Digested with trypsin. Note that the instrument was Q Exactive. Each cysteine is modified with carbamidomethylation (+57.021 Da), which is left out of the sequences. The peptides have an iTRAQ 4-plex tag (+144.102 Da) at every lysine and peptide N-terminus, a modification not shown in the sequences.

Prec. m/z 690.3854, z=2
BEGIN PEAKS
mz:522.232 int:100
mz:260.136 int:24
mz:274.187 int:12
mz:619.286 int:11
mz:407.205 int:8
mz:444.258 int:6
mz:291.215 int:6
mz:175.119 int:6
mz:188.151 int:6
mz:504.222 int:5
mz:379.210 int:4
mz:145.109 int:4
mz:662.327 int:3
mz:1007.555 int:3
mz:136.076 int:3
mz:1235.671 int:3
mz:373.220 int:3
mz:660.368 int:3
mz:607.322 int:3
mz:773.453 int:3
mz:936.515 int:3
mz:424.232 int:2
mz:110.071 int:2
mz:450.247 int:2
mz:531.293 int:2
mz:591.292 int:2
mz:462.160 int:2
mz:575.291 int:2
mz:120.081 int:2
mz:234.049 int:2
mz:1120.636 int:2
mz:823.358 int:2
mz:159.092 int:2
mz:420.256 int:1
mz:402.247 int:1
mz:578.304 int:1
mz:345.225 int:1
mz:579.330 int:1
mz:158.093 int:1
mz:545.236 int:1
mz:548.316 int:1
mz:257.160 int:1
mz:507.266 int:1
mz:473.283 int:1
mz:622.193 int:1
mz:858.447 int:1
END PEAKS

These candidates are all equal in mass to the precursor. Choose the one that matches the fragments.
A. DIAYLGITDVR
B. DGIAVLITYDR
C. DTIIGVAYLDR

A, DIAYLGITDVR. Matched b and y ions per candidate: 11 for A, 3 for B and 3 for C.

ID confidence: firm, 99%
Peak annotations:
imm Y	136.076
whole tag	145.109
y1-NH3	158.093
y1	175.119
y2-NH3	257.160
b1	260.136
y2	274.187
a2	345.225
b2	373.220
b3	444.258
a4	579.330
b4	607.322
y6	660.368
y7	773.453
y8	936.515
y9	1007.555
y10	1120.636